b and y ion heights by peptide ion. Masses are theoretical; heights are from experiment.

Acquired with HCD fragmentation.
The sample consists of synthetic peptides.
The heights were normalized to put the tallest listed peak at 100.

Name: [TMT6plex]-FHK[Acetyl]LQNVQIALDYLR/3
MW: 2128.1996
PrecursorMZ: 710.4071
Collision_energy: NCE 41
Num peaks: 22
175.1190 31 y1
257.6524 3 b2^2
288.2030 5 y2
342.7052 100 b3^2
377.2386 35 b1
399.2472 39 b4^2
451.2664 72 y3
463.2765 39 b5^2
514.2975 70 b2
520.2980 44 b6^2
566.2933 15 y4
569.8322 13 b7^2
679.3774 14 y5
684.4031 61 b3
750.4145 47 y6
797.4871 32 b4
863.4985 35 y7
925.5457 5 b5
991.5571 29 y8
1039.5886 7 b6
1090.6255 13 y9
1204.6685 9 y10

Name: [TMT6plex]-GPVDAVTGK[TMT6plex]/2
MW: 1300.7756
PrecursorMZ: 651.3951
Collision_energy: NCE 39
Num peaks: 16
287.1917 41 b1
376.2757 16 y1
384.2444 6 b2
433.2972 29 y2
483.3128 15 b3
534.3448 51 y3
598.3398 100 b4
633.4133 19 y4
669.3769 32 b5
704.4504 55 y5
768.4453 22 b6
819.4774 16 y6
869.4930 8 b7
918.5458 3 y7
926.5145 4 b8
1015.5985 13 y8

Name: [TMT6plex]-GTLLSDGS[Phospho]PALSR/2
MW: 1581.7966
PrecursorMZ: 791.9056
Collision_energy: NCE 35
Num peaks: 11
175.1190 38 y1
262.1510 20 y2
287.1917 13 b1
375.2350 10 y3
388.2393 33 b2
501.3234 32 b3
543.3250 100 y5
614.4075 30 b4
701.4395 12 b5
816.4664 53 b6
873.4879 6 b7

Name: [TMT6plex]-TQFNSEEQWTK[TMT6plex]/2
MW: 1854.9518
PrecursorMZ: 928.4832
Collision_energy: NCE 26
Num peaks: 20
331.2179 57 b1
376.2757 100 y1
459.2765 60 b2
477.3234 81 y2
606.3448 44 b3
663.4027 60 y3
720.3878 40 b4
763.3779 3 y10^2
791.4613 56 y4
807.4199 19 b5
936.4624 46 b6
1049.5465 17 y6
1065.5050 55 b7
1136.5785 33 y7
1193.5636 56 b8
1250.6215 38 y8
1379.6429 34 b9
1397.6898 37 y9
1480.6906 26 b10
1525.7484 24 y10

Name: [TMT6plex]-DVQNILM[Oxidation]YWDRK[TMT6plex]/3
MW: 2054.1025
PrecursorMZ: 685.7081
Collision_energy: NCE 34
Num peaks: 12
266.6920 78 y2^2
345.1971 44 b1
376.2757 28 y1
444.2656 28 b2
498.7769 17 y5^2
532.3768 17 y2
572.3242 33 b3
686.3671 100 b4
799.4511 56 b5
833.4831 6 y4
912.5352 28 b6
996.5464 11 y5

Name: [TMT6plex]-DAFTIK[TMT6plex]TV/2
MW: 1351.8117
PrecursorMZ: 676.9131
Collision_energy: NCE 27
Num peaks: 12
345.1971 51 b1
416.2343 27 b2
563.3027 26 b3
567.8498 100 b6^2
576.3918 27 y3
618.3737 71 b7^2
664.3503 11 b4
689.4759 10 y4
777.4344 11 b5
790.5236 17 y5
937.5920 11 y6
1008.6291 18 y7

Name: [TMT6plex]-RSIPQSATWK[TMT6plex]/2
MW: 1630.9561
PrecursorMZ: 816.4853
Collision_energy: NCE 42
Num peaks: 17
376.2757 100 y1
386.2713 49 b1
449.7690 4 b6^2
473.3033 31 b2
535.8114 4 b8^2
562.3550 43 y2
586.3874 18 b3
663.4027 25 y3
683.4402 6 b4
734.4398 16 y4
811.4988 6 b5
821.4719 21 y5
949.5305 6 y6
1046.5833 47 y7
1159.6672 5 y8
1246.6993 6 y9
1256.6949 4 b9

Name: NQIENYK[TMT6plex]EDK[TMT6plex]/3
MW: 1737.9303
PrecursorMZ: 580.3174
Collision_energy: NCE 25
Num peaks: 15
243.1088 46 b2
356.1928 16 b3
376.2757 8 y1
485.2354 5 b4
489.3052 24 y4^2
491.3027 6 y2
560.3034 3 b7^2
570.8369 19 y5^2
620.3453 12 y3
624.8247 1 b8^2
627.8583 35 y6^2
692.3796 88 y7^2
748.9217 100 y8^2
762.3417 2 b6
812.9510 1 y9^2